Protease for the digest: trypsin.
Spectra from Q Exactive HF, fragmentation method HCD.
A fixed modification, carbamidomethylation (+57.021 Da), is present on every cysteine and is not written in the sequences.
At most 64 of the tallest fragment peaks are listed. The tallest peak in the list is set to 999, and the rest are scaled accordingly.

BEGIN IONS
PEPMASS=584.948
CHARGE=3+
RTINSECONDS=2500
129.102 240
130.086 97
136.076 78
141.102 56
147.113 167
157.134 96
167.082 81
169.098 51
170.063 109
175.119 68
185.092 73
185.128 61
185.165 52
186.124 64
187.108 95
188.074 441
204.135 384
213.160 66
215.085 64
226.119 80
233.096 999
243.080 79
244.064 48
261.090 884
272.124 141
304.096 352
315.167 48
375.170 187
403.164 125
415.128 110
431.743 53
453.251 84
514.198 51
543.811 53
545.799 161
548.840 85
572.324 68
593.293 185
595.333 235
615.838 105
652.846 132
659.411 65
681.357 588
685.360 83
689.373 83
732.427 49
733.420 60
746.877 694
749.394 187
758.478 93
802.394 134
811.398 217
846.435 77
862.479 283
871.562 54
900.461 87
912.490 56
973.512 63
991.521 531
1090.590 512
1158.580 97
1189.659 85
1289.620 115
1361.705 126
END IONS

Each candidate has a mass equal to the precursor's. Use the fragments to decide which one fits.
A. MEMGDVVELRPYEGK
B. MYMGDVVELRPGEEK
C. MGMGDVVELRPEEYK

Option A. The b and y ion matches total 17 for A, 2 for B and 3 for C.

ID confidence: 99%
Fragment matches: 147.11 y(1); 204.14 y(2); 593.29 y(5); 749.39 y(6); 862.48 y(7); 431.74 y(7)^2; 991.52 y(8); 1090.59 y(9); 545.80 y(9)^2; 1189.66 y(10); 595.33 y(10)^2; 652.85 y(11)^2; 1361.71 y(12); 681.36 y(12)^2; 746.88 y(13)^2; 811.40 y(14)^2; 261.09 b(2); 129.10 y(1)-18; 130.09 y(1)-17; 186.12 y(2)-18; 187.11 y(2)-17; 315.17 y(3)-18; 973.51 y(8)-18; 802.39 y(14)-18^2; 243.08 b(2)-18; 233.10 a(2); 272.12 GDV internal; 304.10 MGD internal; 403.16 MGDV internal; 136.08 imm Y